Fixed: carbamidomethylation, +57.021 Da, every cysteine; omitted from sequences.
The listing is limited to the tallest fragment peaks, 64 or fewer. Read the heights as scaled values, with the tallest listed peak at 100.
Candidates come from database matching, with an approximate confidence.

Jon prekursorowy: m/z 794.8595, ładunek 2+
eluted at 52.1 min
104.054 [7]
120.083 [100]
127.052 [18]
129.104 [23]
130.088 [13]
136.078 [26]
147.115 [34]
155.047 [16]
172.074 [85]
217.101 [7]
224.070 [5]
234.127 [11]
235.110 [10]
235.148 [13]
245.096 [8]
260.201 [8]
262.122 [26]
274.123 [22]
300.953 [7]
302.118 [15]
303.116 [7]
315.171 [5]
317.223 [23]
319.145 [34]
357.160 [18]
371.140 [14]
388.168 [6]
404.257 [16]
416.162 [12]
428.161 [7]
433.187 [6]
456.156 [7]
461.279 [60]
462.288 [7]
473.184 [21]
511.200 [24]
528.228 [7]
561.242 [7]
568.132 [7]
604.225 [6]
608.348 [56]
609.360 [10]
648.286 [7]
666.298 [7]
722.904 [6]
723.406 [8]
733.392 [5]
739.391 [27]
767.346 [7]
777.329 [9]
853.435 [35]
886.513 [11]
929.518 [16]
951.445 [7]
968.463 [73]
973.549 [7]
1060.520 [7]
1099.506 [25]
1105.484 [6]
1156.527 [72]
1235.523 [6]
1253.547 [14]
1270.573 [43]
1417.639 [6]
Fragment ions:
- 147.115: y1+
- 260.201: y2+
- 317.223: y3+
- 404.257: y4+
- 461.279: y5+
- 608.348: y6+
- 739.391: y7+
- 853.435: y8+
- 968.463: y9+
- 1099.506: y10+
- 1156.527: y11+
- 1270.573: y12+
- 1417.639: y13+
- 172.074: b2+
- 319.145: b3+
- 433.187: b4+
- 129.104: y1-H2O+
- 130.088: y1-NH3+
- 951.445: y9-NH3+
- 1253.547: y12-NH3+
- 155.047: b2-NH3+
- 302.118: b3-NH3+
- 416.162: b4-NH3+
- 473.184: b5-NH3+
- 604.225: b6-NH3+
- 234.127: internal NF-CO
- 262.122: internal NF
- 303.116: internal NGM
- 315.171: internal GSGI
- 104.054: immonium M
- 120.083: immonium F
Top candidate: GNFNGMDNMFGSGIK
Probability: 99%
PTMs: none
Calculated mass: 1587.6810 Da
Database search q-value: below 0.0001
Protein match: Signal recognition particle protein (ffh, A0A2R8A0P3)
Residues: 433-447

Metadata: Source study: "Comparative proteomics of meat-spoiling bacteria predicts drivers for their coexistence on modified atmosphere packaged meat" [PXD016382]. Experimental condition: material: bacterial cells; medium: meat simulation medium; time: exponential growth phase. The proteins underwent trypsin digestion. The spectra come from Q Exactive HF-X, and fragmentation was by HCD.